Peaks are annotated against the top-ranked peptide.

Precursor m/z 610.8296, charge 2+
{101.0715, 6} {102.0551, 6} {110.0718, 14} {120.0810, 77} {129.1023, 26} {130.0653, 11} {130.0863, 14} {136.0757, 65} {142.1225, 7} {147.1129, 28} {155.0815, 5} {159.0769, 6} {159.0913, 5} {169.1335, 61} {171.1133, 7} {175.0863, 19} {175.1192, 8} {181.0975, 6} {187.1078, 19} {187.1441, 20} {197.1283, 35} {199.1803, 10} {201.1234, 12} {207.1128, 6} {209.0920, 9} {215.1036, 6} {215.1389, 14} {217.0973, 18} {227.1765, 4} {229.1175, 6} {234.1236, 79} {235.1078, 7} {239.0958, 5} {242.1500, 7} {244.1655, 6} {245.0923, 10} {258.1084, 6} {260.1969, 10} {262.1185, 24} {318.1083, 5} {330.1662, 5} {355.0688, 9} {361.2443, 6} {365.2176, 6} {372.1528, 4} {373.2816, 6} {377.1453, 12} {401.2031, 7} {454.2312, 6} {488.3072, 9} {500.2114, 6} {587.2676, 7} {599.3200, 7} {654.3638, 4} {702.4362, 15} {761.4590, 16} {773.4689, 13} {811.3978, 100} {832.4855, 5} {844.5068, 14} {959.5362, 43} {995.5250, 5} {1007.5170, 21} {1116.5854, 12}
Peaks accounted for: immonium F (120.0810), y1-H2O (129.1023), y1-NH3 (130.0863), y1 (147.1129), a2 (234.1236), b2-NH3 (245.0923), int(DAA) (258.1084), y2 (260.1969), b2 (262.1185), int(TID) (330.1662), y3 (373.2816), b3 (377.1453), int(ATID) (401.2031), y4 (488.3072), y6 (702.4362), y7 (773.4689), y8 (844.5068), y9 (959.5362)
Suggested sequence: NFDAATIDIIK
ID confidence: almost certain, 99%
Modified residues: none
Precursor mass error: -0.2 ppm
Explained intensity: 39%
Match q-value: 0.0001
From protein: Rhodopsin kinase grk7a (grk7a, Q49HM9)
Residues: 415-425
Stretches of unproven order: N1-F2, T6-I7

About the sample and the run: The sample was prepared from Danio rerio. The sample: material: larval heads. The protein sample was treated with trypsin for digestion. The measurements were made on Q Exactive. The software merged each recognised isotope cluster into one peak at charge 1.